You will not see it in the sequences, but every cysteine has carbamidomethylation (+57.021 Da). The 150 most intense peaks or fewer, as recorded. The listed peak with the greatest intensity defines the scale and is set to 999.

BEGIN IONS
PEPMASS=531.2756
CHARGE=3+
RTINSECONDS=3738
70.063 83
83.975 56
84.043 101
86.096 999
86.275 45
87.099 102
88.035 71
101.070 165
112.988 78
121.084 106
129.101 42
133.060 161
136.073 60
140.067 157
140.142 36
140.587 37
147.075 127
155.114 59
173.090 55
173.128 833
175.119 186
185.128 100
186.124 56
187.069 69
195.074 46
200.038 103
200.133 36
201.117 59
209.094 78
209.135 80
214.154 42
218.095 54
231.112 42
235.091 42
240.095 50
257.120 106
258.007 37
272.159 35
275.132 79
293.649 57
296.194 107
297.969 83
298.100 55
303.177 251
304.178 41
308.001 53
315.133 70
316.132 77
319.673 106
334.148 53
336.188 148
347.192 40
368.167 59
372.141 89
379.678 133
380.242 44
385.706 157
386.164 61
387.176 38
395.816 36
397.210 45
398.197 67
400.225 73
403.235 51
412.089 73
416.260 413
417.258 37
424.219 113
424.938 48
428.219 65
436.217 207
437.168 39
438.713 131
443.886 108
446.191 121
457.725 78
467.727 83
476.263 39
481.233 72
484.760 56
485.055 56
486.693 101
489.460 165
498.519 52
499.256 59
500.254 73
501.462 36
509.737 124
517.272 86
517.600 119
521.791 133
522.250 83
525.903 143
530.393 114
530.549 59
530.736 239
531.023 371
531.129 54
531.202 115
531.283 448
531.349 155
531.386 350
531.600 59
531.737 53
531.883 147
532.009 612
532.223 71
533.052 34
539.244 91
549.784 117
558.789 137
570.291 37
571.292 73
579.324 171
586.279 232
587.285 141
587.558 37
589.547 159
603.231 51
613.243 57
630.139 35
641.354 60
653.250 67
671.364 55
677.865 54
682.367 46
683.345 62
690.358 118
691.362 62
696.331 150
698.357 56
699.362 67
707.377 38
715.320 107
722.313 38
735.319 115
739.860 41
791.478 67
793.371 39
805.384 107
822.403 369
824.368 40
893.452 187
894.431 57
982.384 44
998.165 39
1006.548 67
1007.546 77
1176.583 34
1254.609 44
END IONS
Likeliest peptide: SIEQQIADQYIQR (almost certain, 99%)
Molecular formula: C68H110N20O24 | Precursor error: +3.0 ppm | Matched intensity: 31% | Source protein: Archaeal Lon protease (lonB, I3R2K5) | Location: 461-473 | Taxon: Haloferax mediterranei | Observed mass: 1590.805 Da
Identified fragments:
* 86.10 = Imm-L/I
* 87.10 = Imm-L/I+i
* 101.07 = Imm-Q
* 136.07 = Imm-Y
* 173.13 = a2
* 175.12 = y1
* 303.18 = y2
* 304.18 = y2+i
* 386.16 = int. EQQ
* 416.26 = y3
* 438.71 = y7-NH3(2+)
* 558.79 = y9-H2O(2+)
* 579.32 = y4
* 586.28 = b5
* 587.29 = b5+i
* 690.36 = y5-NH3
* 691.36 = y5-NH3+i
* 699.36 = b6
* 707.38 = y5
* 805.38 = y6-NH3
* 822.40 = y6
* 893.45 = y7
* 1006.55 = y8
* 1007.55 = y8+i

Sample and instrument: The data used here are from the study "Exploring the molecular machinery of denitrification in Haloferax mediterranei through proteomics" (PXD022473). The biological source of the sample is Haloferax mediterranei ATCC 33500. The sample: strain: R-4 (ATCC 33500); material: membrane fraction (detergent micelles); genotype: wild type; treatment: anaerobic with 50 mM nitrate (denitrifying); time: 6 days anaerobic incubation; medium: 20% salt water with 0.5% yeast extract; extract: Triton X-100 solubilised membrane proteins; method: reversed-phase peptide LC, positive ESI QTOF, Auto MS/MS. The peptides result from digestion with trypsin. Which fragmentation method? CID.